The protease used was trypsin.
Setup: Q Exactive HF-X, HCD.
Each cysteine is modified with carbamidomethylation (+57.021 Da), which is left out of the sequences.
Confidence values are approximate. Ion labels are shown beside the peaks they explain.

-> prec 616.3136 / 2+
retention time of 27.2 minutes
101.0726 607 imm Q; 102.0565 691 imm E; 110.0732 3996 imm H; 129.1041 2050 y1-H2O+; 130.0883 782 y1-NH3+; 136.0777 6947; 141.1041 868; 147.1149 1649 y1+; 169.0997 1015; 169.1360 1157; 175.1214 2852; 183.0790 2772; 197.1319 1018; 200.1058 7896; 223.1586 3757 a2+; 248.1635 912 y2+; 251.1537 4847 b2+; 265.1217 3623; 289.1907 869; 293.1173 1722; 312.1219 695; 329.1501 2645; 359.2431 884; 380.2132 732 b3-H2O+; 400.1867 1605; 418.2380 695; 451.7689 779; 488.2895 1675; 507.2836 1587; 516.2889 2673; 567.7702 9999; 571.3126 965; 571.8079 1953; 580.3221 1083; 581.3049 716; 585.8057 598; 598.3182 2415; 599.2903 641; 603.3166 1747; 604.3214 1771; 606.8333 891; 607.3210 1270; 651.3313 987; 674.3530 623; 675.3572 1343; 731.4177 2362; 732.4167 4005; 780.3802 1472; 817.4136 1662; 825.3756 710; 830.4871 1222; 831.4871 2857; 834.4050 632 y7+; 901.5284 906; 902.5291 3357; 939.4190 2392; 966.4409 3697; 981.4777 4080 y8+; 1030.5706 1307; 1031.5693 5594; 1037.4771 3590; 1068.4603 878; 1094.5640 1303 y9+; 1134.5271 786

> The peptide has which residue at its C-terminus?
Lysine, K.

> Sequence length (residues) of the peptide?
10 residues.

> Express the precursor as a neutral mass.
1230.613 Da, where the mass equals 2 times (m/z − 1.00728).

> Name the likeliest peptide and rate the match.
HLFQNNETTK
Match confidence: secure
Likely also present: VPAGEEYQNAR [z=2] - y1+ = 175.1214; b2+ = 197.1319; y5+ = 651.3313; y8+ = 966.4409; y9+ = 1037.4771; y10+ = 1134.5271